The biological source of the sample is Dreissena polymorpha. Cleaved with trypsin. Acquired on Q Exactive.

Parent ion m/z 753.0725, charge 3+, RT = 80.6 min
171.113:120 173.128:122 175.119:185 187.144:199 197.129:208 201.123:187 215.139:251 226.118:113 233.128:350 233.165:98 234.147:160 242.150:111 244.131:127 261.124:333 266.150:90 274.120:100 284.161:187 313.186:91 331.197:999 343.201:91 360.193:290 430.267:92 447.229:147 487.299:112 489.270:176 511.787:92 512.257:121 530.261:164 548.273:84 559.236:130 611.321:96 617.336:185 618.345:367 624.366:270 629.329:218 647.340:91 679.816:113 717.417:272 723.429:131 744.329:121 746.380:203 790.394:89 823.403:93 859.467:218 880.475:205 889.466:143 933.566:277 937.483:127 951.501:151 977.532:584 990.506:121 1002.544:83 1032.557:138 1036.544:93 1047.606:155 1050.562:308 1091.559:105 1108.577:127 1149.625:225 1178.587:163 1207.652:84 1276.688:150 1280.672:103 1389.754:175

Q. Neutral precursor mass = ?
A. 2256.196 Da, calculated as (m/z − 1.00728) × 3.

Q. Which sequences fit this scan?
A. {"LGFGSFVDKVVMPYVSTVPSK": "99%"}

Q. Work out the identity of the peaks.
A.
234.15	y2
331.20	y3
430.27	y4
618.35	y6
717.42	y7
880.48	y8
977.53	y9
489.27	y9(2+)
1108.58	y10
1207.65	y11
171.11	b2
823.40	b8
951.50	b9
1050.56	b10
1149.63	b11
1280.67	b12
313.19	y3-18
1091.56	y10-17
1032.56	b10-18
266.15	internal-VPS-18
284.16	internal-VPS
360.19	internal-PYV
548.27	internal-PYVST
Likely interfering peptide: LTLSTMLEGLSAGGR/2 at m/z 753.40, with y1 175.12, b2 215.14, y5 447.23, y7 617.34, b6 647.34, y8 746.38, y9 859.47, b8 889.47, y10 990.51, y12 1178.59